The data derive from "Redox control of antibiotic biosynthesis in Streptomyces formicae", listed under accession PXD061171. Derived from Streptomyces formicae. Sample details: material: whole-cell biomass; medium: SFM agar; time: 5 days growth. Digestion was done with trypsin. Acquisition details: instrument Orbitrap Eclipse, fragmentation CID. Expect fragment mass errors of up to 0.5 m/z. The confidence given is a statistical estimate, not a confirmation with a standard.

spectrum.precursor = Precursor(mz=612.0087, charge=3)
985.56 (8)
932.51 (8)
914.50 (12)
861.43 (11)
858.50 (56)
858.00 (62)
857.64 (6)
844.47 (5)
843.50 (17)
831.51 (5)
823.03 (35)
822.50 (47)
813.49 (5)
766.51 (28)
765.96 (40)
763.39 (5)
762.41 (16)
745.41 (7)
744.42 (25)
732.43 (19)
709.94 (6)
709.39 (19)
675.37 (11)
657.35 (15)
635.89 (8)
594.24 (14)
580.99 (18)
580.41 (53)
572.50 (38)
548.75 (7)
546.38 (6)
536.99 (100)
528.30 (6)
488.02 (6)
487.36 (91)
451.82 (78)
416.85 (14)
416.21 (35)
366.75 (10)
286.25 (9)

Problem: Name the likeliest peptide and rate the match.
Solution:
1. [TMTpro]-GIDAAVAAVSEELLAT (prob. 99%)

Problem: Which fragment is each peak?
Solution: y5 at 546.38; y6 at 675.37; y7 at 762.41; y8 at 861.43; y9 at 932.51; b5 at 732.43; b5++ at 366.75; b6 at 831.51; b6++ at 416.21; b7++ at 451.82; b8++ at 487.36; b9++ at 536.99; b10++ at 580.41; b12++ at 709.39; b13++ at 765.96; b14++ at 822.50; b15++ at 858.00; y3-H2O at 286.25; y6-H2O at 657.35; y7-H2O at 744.42; y8-H2O at 843.50; y9-H2O at 914.50; y10-H2O at 985.56; b11-H2O++ at 635.89; y7-H2O isotope at 745.41; y7 isotope at 763.39; y8-H2O isotope at 844.47

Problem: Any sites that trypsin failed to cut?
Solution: Zero missed sites.